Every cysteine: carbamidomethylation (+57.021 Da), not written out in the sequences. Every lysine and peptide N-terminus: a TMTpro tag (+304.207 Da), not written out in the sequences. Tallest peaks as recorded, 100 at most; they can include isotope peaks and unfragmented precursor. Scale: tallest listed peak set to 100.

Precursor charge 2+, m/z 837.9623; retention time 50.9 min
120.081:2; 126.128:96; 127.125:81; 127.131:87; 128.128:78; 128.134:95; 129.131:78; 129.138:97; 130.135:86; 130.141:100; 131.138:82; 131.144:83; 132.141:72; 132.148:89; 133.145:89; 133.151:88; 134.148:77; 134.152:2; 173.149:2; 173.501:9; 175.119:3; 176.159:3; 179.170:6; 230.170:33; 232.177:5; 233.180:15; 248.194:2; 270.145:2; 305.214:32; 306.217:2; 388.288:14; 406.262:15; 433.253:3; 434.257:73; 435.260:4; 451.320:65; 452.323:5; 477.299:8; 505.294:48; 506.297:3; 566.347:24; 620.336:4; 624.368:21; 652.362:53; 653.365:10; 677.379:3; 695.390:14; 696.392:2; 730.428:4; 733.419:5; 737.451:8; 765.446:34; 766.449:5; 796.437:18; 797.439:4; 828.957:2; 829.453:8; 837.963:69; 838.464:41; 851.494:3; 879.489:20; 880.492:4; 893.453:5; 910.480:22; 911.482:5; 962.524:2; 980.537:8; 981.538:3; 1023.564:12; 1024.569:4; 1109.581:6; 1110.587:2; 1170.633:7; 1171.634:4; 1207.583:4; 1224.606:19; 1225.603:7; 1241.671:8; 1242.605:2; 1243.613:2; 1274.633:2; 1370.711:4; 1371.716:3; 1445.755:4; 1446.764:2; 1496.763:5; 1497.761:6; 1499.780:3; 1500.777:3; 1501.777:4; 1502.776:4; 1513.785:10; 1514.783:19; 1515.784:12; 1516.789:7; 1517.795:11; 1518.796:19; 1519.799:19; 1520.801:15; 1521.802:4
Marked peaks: 120.081 -> imm F, 126.128 -> reporter, 127.125 -> reporter, 127.131 -> reporter, 128.128 -> reporter, 128.134 -> reporter, 129.131 -> reporter, 129.138 -> reporter, 130.135 -> reporter, 130.141 -> reporter, 131.138 -> reporter, 131.144 -> reporter, 132.141 -> reporter, 132.148 -> reporter, 133.145 -> reporter, 133.151 -> reporter, 134.148 -> reporter, 134.152 -> reporter, 305.214 -> tag ion, 306.217 -> tag ion isotope, 406.262 -> a1, 434.257 -> b1, 435.260 -> b1 isotope, 451.320 -> y1, 452.323 -> y1 isotope, 477.299 -> a2, 505.294 -> b2, 506.297 -> b2 isotope, 566.347 -> y2, 624.368 -> a3, 652.362 -> b3, 653.365 -> b3 isotope, 677.379 -> y3-H2O, 695.390 -> y3, 696.392 -> y3 isotope, 737.451 -> a4, 765.446 -> b4, 766.449 -> b4 isotope, 796.437 -> y4, 797.439 -> y4 isotope, 828.957 -> precursor-H2O++, 829.453 -> precursor-NH3++, 837.963 -> precursor++, 838.464 -> precursor++ isotope, 851.494 -> a5, 879.489 -> b5, 880.492 -> b5 isotope, 893.453 -> y5-NH3, 910.480 -> y5, 911.482 -> y5 isotope, 962.524 -> b6-H2O, 980.537 -> b6, 981.538 -> b6 isotope, 1023.564 -> y6, 1024.569 -> y6 isotope, 1109.581 -> b7, 1110.587 -> b7 isotope, 1170.633 -> y7, 1171.634 -> y7 isotope, 1207.583 -> b8-NH3, 1224.606 -> b8, 1225.603 -> b8 isotope, 1241.671 -> y8
What it could be:
1) EAFLNTEDK	99%
Modifications: only the fixed ones
Elemental formula: C62[13C]14H121N13[15N]4O24
Error: -1.3 ppm
Matched intensity: 89%
Cleavages seen: 8 of 8
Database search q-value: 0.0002
Neutral mass: 1673.910 Da
Order not shown by the fragments: none

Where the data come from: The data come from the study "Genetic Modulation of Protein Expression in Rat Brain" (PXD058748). Sample from Rattus norvegicus. Recorded for this sample: material: whole brain. Digestion was done with trypsin. Tandem mass spectra were obtained on Orbitrap Fusion by means of HCD fragmentation.